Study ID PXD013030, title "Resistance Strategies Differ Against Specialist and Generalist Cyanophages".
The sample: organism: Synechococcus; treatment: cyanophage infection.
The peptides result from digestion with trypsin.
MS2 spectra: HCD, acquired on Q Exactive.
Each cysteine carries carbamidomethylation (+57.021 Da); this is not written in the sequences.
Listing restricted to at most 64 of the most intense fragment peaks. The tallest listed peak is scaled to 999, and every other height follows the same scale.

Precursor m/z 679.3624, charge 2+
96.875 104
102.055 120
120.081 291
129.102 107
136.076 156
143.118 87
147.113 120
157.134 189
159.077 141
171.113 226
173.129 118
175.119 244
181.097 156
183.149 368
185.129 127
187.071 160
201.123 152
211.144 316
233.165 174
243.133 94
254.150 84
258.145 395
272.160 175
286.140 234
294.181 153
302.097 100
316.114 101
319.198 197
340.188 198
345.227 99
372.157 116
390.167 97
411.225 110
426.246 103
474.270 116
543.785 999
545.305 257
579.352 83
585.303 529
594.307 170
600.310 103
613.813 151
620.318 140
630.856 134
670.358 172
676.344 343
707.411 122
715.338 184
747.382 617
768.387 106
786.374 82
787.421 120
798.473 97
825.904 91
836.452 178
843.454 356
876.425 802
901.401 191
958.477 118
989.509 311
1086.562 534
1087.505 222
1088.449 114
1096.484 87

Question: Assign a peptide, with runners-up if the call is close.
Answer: LGTPLEAMAEAVR (99%)

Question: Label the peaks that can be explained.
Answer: 175.119 [y1] | 345.227 [y3] | 474.270 [y4] | 545.305 [y5] | 676.344 [y6] | 747.382 [y7] | 876.425 [y8] | 989.509 [y9] | 1086.562 [y10] | 543.785 [y10(2+)] | 594.307 [y11(2+)] | 171.113 [b2] | 272.160 [b3] | 585.303 [y11-18(2+)] | 613.813 [y12-18(2+)] | 254.150 [b3-18] | 143.118 [a2] | 670.358 [parent-18(2+)] | 159.077 [int GT] | 183.149 [int PL-28] | 211.144 [int PL] | 243.133 [int LE] | 340.188 [int PLE] | 411.225 [int PLEA] | 102.055 [imm. E]

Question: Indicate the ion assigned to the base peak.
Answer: m/z 543.785 is due to y10(2+), that is, the last 10 residues (PLEAMAEAVR), charge 2+.

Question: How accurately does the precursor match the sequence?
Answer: +2.3 ppm, based on a calculated m/z of 679.3608.